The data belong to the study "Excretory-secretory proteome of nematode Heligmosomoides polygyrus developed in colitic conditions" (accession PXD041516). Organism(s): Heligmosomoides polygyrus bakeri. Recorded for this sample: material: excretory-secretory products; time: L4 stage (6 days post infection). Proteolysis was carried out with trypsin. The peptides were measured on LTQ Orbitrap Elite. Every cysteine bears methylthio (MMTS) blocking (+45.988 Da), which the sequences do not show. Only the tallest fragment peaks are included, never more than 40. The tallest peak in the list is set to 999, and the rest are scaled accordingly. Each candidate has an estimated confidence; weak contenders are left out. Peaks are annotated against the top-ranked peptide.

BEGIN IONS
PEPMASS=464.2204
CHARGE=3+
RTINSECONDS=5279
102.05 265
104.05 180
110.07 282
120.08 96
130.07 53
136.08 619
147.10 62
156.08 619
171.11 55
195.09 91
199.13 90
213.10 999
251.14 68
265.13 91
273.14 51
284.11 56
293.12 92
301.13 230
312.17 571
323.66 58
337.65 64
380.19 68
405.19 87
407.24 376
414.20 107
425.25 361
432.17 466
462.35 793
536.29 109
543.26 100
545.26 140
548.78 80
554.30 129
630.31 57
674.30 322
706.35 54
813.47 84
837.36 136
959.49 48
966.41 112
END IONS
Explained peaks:
mz,ion
156.08,y1
213.10,y2
312.17,y3
425.25,y4
554.30,y5
959.49,y8
548.78,y9++
630.31,y10++
432.17,b3
545.26,b4
674.30,b5
337.65,b5++
837.36,b6
966.41,b7
195.09,y2-H2O
407.24,y4-H2O
536.29,y5-H2O
273.14,int(YH-CO)
293.12,int(EY)
301.13,int(YH)
380.19,int(HIE)
543.26,int(YHIE)
102.05,E immonium
104.05,M immonium
110.07,H immonium
136.08,Y immonium
Putative peptide: MYHIEYEIVGH (very high, 99%)
Theoretical neutral mass: 1389.6387 Da; Error: +0.5 ppm; Intensity explained: 79%; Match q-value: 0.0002; Species: Heligmosomoides polygyrus; Measured neutral mass: 1389.639 Da